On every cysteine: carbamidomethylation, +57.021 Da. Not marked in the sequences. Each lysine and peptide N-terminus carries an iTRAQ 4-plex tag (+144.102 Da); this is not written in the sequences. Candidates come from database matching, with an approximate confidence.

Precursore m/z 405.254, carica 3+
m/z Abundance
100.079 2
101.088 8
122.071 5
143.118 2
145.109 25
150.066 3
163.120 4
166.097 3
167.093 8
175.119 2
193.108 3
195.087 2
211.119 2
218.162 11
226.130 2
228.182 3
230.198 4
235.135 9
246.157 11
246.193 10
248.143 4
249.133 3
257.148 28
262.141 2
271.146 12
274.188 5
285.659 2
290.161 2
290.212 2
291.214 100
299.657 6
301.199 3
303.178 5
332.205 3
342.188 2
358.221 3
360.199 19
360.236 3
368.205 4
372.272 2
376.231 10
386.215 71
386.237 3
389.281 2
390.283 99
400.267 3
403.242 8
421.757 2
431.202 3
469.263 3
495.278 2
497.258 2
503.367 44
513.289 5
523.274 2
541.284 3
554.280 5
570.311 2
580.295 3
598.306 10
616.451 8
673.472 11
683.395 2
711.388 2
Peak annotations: 291.214 (y1 +K), 390.283 (y2 +V), 503.367 (y3 +L), 616.451 (y4 +L), 673.472 (y5 +G), 246.157 (b1 +T), 303.178 (b2 +G), 541.284 (b4 +TH), 271.146 (b4^2), 598.306 (b5 +G), 299.657 (b5^2), 711.388 (b6 +L), 274.188 (y1-17), 372.272 (y2-18), 386.215 (b3-18), 523.274 (b4-18), 262.141 (b4-18^2), 580.295 (b5-18), 218.162 (a1), 376.231 (a3), 513.289 (a4), 570.311 (a5), 683.395 (a6), 167.093 (int. HG-28), 195.087 (int. HG), 145.109 (intact tag)
Match: TGTHGLLVK (99%)
Formula: C49[13C]6H96N14[15N]2O14
Calculated monoisotopic mass: 1212.7434 Da
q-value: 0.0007
Precursor neutral mass: 1212.740 Da
Order taken from the database: T3-H4

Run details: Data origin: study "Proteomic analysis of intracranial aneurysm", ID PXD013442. Species sampled: Homo sapiens. The sample: material: brain vessel tissue; groups in itraq mix: control and three intracranial aneurysm subgroups (pooled). The enzyme used for digestion was trypsin. Acquisition: HCD on LTQ Orbitrap.